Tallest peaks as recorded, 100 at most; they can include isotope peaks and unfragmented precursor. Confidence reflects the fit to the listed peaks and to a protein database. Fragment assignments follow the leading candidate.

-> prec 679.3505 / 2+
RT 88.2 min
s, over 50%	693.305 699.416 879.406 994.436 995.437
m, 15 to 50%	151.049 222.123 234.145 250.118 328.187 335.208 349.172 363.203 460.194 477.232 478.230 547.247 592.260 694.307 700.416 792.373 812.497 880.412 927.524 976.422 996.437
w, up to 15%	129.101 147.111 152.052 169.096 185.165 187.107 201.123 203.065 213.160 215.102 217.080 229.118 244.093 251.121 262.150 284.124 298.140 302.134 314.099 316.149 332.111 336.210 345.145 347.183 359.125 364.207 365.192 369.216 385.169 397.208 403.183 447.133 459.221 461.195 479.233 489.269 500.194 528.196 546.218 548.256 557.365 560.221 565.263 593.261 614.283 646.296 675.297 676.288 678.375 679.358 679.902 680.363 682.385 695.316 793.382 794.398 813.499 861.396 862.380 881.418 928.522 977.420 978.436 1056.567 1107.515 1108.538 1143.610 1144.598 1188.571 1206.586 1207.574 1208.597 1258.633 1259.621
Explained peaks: 262.150 -> y2, 489.269 -> y4, 699.416 -> y6, 812.497 -> y7, 927.524 -> y8, 1056.567 -> y9, 1143.610 -> y10, 1258.633 -> y11, 215.102 -> b2, 302.134 -> b3, 682.385 -> y6-NH3, 284.124 -> b3-H2O, 528.196 -> b5-H2O, 187.107 -> a2, 700.416 -> y6 iso1, 813.499 -> y7 iso1, 928.522 -> y8 iso1
Sequence: VDSEDLPLNLSR - 0.50 or VDSEDLPLNISR - 0.50

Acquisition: Sample conditions: organism: Saccharomyces cerevisiae. Proteolysis: trypsin. Fragmentation was done with HCD.